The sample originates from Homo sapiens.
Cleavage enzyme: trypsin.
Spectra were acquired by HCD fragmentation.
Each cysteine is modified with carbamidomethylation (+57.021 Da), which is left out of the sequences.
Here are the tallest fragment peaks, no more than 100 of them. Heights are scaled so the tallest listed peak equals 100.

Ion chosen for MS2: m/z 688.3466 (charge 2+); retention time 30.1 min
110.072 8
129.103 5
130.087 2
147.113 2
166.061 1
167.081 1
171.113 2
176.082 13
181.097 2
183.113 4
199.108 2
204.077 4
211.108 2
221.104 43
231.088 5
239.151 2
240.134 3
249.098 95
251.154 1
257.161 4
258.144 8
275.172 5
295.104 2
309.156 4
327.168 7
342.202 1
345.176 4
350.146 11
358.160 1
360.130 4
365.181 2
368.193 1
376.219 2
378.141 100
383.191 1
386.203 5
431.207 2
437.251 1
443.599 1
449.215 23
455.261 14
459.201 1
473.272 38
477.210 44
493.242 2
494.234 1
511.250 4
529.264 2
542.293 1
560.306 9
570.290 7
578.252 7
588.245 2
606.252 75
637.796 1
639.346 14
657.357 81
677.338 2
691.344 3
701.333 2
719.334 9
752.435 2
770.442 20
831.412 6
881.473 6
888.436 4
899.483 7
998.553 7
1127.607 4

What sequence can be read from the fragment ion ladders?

The precursor ion (m/z 688.3466, charge 2+) has a neutral mass of 1374.679 Da.

y ions: C-terminus first, starting mass water plus a proton (19.018):
y1 147.113: +128.095 = K
y2 275.172: +128.059 = Q
y3 376.219: +101.047 = T
y4 473.272: +97.053 = P
y5 560.306: +87.034 = S
y6 657.357: +97.051 = P
y7 770.442: +113.085 = L/I
y8 899.483: +129.041 = E
y9 998.553: +99.070 = V
Interval from the last y ion to the full peptide (MH+): 377.13 = a gap of unknown composition

b ladder (N-terminus first), start = proton (1.007):
b2 249.098: +248.091 = a gap that could be M(+15.99) + T
b3 378.141: +129.043 = E
b4 477.210: +99.069 = V
b5 606.252: +129.042 = E
b6 719.334: +113.082 = L/I

Partial sequence: (248.091 Da)EVELPSPTQK. Any L could be I.

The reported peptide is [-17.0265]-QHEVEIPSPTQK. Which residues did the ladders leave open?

- [-17.0265]-QH: calculated 248.091, observed 248.091
Calculated mass 1374.678 Da; observed 1374.679 Da.

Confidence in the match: 99%
Peaks accounted for:
| m/z | ion |
|---|---|
| 378.141 | b3 |
| 249.098 | b2 |
| 657.357 | y6 |
| 606.252 | b5 |
| 477.210 | b4 |
| 221.104 | a2 |
| 473.272 | y4 |
| 449.215 | a4 |
| 770.442 | y7 |
| 455.261 | y4-H2O |
| 639.346 | y6-H2O |
| 350.146 | a3 |
| 719.334 | b6 |
| 560.306 | y5 |
| 258.144 | y2-NH3 |
| 110.072 | imm. H |
| 899.483 | y8 |
| 327.168 | PTQ internal |
| 998.553 | y9 |
| 881.473 | y8-H2O |
| 275.172 | y2 |
| 231.088 | b2-H2O |
| 129.103 | y1-H2O |
| 309.156 | PTQ-H2O internal |
| 360.130 | b3-H2O |
| 511.250 | PSPTQ internal |
| 257.161 | y2-H2O |
| 691.344 | a6 |
| 181.097 | PT-H2O internal |
| 376.219 | y3 |
| 130.087 | y1-NH3 |
| 199.108 | PT internal |
| 752.435 | y7-H2O |
| 171.113 | PT-CO internal |
| 147.113 | y1 |
| 588.245 | b5-H2O |
| 459.201 | b4-H2O |
| 358.160 | EVE internal |
| 542.293 | y5-H2O |
| 383.191 | PSPT internal |
| 342.202 | VEI internal |